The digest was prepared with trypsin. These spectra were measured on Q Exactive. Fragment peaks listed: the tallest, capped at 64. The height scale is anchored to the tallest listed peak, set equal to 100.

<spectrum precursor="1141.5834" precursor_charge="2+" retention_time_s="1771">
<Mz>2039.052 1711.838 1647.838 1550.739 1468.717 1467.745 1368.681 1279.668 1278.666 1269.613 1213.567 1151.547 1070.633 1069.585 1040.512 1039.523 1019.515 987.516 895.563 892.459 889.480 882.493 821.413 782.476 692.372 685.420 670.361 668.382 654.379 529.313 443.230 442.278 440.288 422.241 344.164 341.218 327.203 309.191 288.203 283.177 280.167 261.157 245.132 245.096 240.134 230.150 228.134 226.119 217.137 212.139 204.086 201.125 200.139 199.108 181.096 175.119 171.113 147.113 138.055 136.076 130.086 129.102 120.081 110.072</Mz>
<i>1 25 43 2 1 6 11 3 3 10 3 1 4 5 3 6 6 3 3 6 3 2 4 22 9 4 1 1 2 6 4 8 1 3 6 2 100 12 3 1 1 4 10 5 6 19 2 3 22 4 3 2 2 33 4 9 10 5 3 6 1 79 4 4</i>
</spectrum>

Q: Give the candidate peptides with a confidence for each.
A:
1) MIPTKPM(+15.99)VVETFAEYSPLGR (99%)

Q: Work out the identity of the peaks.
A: 120.081 F immonium; 136.076 Y immonium; 175.119 y1; 217.137 a2; 245.132 b2; 309.191 int(PTK-H2O); 327.203 int(PTK); 344.164 int(PM(+15.99)V); 440.288 int(IPTK); 442.278 y4; 443.230 b4; 529.313 y5; 668.382 b6; 670.361 int(PTKPM(+15.99)V); 692.372 y6; 821.413 y7; 892.459 y8; 987.516 y18-CH4SO²⁺; 1019.515 y18²⁺; 1039.523 y9; 1269.613 y11; 1368.681 y12; 1467.745 y13; 1647.838 y15-CH4SO; 1711.838 y15

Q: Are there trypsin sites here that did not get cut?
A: None were missed.

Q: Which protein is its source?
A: Elongation factor 1-alpha (L7YGV0), residues 392 to 411.

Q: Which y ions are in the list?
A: y1, y4, y5, y6, y7, y8, y9, y11, y12, y13, y15 and y18.